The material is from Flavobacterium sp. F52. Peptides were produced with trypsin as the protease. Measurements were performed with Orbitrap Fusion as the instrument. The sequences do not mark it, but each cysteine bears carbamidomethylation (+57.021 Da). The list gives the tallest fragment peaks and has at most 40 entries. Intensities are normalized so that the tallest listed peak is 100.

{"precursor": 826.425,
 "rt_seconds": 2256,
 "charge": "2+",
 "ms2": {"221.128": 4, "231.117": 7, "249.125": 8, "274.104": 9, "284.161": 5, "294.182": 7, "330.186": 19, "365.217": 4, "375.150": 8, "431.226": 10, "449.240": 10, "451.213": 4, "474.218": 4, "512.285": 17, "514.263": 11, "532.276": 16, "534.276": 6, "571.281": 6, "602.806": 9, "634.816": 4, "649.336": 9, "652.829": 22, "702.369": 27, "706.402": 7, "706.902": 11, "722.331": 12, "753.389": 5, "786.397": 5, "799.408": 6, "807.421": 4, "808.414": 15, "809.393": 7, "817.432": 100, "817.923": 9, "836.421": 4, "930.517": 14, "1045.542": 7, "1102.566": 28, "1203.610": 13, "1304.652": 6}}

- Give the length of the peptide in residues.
  Its length is 15 residues.

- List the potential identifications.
  FTVTTGDIPAHFAFK
Reliability: confident

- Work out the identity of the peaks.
    294.182 y2
  365.217 y3
  512.285 y4
  649.336 y5
  817.432 y7
  930.517 y8
  1045.542 y9
  1102.566 y10
  1203.610 y11
  1304.652 y12
  652.829 y12^2
  702.369 y13^2
  249.125 b2
  449.240 b4
  722.331 b7
  514.263 y9-H2O^2
  231.117 b2-H2O
  330.186 b3-H2O
  431.226 b4-H2O
  532.276 b5-H2O
  221.128 a2
  817.923 precursor-NH3^2
  274.104 int(TGD)
  375.150 int(TTGD)

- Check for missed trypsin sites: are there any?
  The peptide contains none.

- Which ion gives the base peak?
  m/z: 817.432 | Ion: y7 | Description: the last 7 residues (PAHFAFK), charge 1+

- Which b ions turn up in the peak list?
  b2, b4 and b7.